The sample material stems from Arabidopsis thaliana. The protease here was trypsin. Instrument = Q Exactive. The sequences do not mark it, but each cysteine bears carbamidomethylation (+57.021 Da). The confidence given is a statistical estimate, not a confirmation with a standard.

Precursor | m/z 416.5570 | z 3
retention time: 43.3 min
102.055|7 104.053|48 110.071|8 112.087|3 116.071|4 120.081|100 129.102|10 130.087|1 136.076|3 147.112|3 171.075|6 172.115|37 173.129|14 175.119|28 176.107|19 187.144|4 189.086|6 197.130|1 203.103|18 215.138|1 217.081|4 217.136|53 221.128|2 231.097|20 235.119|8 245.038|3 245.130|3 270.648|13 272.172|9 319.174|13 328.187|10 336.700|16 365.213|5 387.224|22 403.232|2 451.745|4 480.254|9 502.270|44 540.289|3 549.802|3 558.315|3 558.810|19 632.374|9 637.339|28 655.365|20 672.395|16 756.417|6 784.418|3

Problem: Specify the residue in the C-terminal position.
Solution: Arginine [R].

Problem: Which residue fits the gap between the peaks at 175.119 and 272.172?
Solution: The peaks are 97.053 apart, matching proline (P) with residue mass 97.053.

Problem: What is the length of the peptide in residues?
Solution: A total of 10 residues.

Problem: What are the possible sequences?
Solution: MLTETPFRPR, probability 0.99

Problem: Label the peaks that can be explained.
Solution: 120.081 Imm-F; 217.136 a2; 104.053 Imm-M; 502.270 y8(2+); 175.119 y1; 387.224 y6(2+); 231.097 internal TE; 655.365 y5-NH3; 558.810 y9(2+); 203.103 internal TE-CO; 336.700 y5(2+); 672.395 y5; 328.187 y5-NH3(2+); 272.172 y2; 102.055 Imm-E; 756.417 y6-NH3; 187.144 internal LT-CO; 451.745 y7(2+); 112.087 Imm-R-NH3; 549.802 y9-H2O(2+); 245.130 b2; 558.315 y4-NH3; 215.138 internal LT; 197.130 internal LT-H2O

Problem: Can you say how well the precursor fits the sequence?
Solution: A theoretical m/z of 416.5570 puts the error at 0.0 ppm.

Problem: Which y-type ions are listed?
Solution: y1, y2, y5, y6, y7, y8 and y9.